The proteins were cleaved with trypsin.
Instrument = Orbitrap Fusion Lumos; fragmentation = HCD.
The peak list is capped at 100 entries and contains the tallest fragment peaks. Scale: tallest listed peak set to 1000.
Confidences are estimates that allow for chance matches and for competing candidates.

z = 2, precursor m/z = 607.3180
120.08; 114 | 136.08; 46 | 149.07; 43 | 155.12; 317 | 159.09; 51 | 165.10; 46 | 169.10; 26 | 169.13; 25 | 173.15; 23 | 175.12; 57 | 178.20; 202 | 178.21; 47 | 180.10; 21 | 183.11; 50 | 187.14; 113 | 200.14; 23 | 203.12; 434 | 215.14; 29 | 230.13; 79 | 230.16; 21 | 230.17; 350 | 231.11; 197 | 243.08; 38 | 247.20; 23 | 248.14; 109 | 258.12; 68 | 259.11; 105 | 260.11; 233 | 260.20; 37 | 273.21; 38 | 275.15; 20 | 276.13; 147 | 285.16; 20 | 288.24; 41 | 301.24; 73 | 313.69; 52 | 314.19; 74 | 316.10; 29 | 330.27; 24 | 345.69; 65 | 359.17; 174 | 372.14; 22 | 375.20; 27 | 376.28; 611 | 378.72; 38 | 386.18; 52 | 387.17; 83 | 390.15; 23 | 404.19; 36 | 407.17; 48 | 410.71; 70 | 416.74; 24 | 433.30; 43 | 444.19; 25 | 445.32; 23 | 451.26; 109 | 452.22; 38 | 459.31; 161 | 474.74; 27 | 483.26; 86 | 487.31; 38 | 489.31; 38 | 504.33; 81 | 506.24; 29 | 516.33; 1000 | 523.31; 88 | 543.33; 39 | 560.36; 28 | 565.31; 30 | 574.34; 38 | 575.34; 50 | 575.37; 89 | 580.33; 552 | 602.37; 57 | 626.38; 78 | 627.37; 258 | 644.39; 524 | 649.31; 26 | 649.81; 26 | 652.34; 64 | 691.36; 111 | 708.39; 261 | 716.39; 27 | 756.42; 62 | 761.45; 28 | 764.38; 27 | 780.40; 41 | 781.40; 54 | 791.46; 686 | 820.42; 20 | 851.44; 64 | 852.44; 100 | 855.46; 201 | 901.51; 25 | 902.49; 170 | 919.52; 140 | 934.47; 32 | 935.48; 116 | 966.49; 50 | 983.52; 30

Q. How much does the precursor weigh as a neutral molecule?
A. Evaluating 2 × (m/z − 1.00728) gives 1212.621 Da.

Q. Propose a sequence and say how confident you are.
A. VMQFQGM(ox)K(tmt) [0.99]

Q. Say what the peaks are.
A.
376.28 → y(1)+ +K(tmt)
523.31 → y(2)+ +M(ox)
580.33 → y(3)+ +G
708.39 → y(4)+ +Q
855.46 → y(5)+ +F
983.52 → y(6)+ +Q
231.11 → b(2)+ +VM
359.17 → b(3)+ +Q
506.24 → b(4)+ +F
459.31 → y(2)-CH4SO+
516.33 → y(3)-CH4SO+
644.39 → y(4)-CH4SO+
691.36 → y(4)-NH3+
791.46 → y(5)-CH4SO+
919.52 → y(6)-CH4SO+
966.49 → y(6)-NH3+
203.12 → a(2)+
404.19 → int. QFQ
407.17 → int. MQF
120.08 → imm(F)
230.17 → cleaved tag